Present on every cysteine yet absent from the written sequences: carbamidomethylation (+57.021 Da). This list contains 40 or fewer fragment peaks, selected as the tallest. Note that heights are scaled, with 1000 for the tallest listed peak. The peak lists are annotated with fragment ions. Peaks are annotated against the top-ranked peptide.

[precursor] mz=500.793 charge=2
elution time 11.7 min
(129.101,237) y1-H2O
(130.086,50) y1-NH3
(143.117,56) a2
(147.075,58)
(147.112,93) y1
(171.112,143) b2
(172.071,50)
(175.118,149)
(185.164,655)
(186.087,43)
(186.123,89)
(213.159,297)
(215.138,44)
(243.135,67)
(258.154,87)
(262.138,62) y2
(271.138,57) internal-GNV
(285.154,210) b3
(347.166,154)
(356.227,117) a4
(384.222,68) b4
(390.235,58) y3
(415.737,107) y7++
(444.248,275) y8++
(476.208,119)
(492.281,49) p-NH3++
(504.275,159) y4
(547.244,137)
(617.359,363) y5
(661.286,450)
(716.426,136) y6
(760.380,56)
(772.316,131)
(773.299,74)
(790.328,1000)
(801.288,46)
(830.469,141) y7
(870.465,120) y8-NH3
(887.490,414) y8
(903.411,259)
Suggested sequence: IGNVINKDK
Certainty: very strong, 99%
Modifications: none
Calculated mass: 999.5713 Da
Matched intensity: 42%
Backbone bonds with an ion: 8 of 8
Protein: 26S proteasome non-ATPase regulatory subunit 13 (rpn-9, Q22253)
Taxon: Caenorhabditis elegans
Neutral mass: 999.571 Da
Order not shown by the fragments: none

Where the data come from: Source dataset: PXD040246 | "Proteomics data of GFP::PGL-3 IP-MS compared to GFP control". The sample under study is from Caenorhabditis elegans. The sample: material: embryos; treatment: heat stress (26 °C); extract: GFP-Trap immunoprecipitation. Proteolysis was carried out with trypsin. Recorded with HCD fragmentation (instrument: Orbitrap Exploris 480).